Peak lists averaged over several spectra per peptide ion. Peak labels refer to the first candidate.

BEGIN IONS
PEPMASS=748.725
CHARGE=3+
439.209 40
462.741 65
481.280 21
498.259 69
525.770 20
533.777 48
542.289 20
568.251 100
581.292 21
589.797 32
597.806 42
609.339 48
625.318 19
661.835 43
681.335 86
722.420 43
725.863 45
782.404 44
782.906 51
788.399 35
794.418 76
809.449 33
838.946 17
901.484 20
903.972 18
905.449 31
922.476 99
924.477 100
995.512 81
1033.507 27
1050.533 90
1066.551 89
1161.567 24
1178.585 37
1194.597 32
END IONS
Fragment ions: 439.209: y3 +YEK, 568.251: y4 +E, 681.335: y5 +I, 794.418: y6 +L, 922.476: y7 +Q, 1050.533: y8 +Q, 525.770: y8^2, 1178.585: y9 +Q, 589.797: y9^2, 625.318: y10^2 +A, 481.280: b4, 609.339: b5 +Q, 722.420: b6 +L, 809.449: b7 +S, 924.477: b8 +D, 462.741: b8^2, 995.512: b9 +A, 498.259: b9^2, 1066.551: b10 +A, 533.777: b10^2, 1194.597: b11 +Q, 597.806: b11^2, 661.835: b12^2 +Q, 725.863: b13^2 +Q, 782.404: b14^2 +L, 838.946: b15^2 +I, 905.449: y7-NH3, 1033.507: y8-NH3, 1161.567: y9-NH3, 782.906: b14^2 iso1
ID: RPQVQLSDAAQQQLIEYEK
Confidence: 99%
Modifications: none
Theoretical neutral mass: 2243.1546 Da
Explained intensity: 93%
Bonds covered: 13 of 18

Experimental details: Sample origin: Zea mays. The fragmentation method was CID.